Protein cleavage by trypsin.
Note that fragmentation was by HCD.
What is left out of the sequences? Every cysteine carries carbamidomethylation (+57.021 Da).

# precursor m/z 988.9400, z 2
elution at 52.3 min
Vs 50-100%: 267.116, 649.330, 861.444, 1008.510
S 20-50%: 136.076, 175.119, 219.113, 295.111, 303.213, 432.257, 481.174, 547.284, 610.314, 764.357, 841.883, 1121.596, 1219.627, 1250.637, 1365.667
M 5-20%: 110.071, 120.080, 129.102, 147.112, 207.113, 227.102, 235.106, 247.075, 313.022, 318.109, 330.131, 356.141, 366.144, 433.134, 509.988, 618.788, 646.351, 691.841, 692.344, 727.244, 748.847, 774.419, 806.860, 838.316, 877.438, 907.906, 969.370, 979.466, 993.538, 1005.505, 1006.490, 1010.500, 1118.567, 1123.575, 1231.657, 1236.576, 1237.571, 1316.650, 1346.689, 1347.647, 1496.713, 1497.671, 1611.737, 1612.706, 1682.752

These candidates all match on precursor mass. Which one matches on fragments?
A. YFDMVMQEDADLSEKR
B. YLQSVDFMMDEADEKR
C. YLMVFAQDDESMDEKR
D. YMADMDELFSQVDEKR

D = YMADMDELFSQVDEKR. Matches among the b and y ions: 3 for A, 4 for B, 4 for C and 21 for D.

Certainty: confident
Annotation: 175.119 [y1]; 303.213 [y2]; 432.257 [y3]; 547.284 [y4]; 646.351 [y5]; 774.419 [y6]; 861.444 [y7]; 1008.510 [y8]; 1121.596 [y9]; 1250.637 [y10]; 1365.667 [y11]; 1496.713 [y12]; 748.847 [y12 2+]; 1611.737 [y13]; 1682.752 [y14]; 841.883 [y14 2+]; 295.111 [b2]; 366.144 [b3]; 481.174 [b4]; 727.244 [b6]; 969.370 [b8]; 1347.647 [y11-H2O]; 267.116 [a2]; 207.113 [int(FS-CO)]; 235.106 [int(FS)]; 247.075 [int(DM)]; 120.080 [immonium F]; 136.076 [immonium Y]